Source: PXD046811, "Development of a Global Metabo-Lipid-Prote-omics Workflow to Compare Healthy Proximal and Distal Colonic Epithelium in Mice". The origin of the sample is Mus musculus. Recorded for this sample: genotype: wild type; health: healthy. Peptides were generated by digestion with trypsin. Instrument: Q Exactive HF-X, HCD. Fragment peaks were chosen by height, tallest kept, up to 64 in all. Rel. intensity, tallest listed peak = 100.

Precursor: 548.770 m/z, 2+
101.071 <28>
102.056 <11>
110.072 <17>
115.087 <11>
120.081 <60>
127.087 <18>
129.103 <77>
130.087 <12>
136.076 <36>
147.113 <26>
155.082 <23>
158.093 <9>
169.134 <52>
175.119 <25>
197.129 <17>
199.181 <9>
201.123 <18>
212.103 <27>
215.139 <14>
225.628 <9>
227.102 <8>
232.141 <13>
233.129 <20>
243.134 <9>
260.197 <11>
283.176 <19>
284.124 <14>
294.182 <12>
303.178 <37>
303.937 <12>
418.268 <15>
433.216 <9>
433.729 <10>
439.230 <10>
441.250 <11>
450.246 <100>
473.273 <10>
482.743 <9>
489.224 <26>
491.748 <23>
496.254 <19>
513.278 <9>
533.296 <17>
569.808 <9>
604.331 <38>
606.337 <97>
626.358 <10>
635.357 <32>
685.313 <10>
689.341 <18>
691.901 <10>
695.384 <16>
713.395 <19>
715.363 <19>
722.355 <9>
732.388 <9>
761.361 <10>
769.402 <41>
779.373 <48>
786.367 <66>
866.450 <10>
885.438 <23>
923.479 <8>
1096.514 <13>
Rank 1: GGPVTEDFFK, probability 0.99
Chemical formula: C51H73N11O16
Calculated mass: 1095.5237 Da
Explained intensity: 25%
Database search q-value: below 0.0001
Source protein: Conserved oligomeric Golgi complex subunit 6 (Cog6, Q8R3I3)
Neutral mass: 1095.525 Da
Residues the ladder does not order: E6-D7
Fragment annotation:
  102.056 imm(E)
  120.081 imm(F)
  129.103 y1-18
  130.087 y1-17
  147.113 y1
  212.103 b3
  294.182 y2
  441.250 y3
  482.743 y8-18(2+)
  491.748 y8(2+)
  685.313 y5
  786.367 y6
  885.438 y7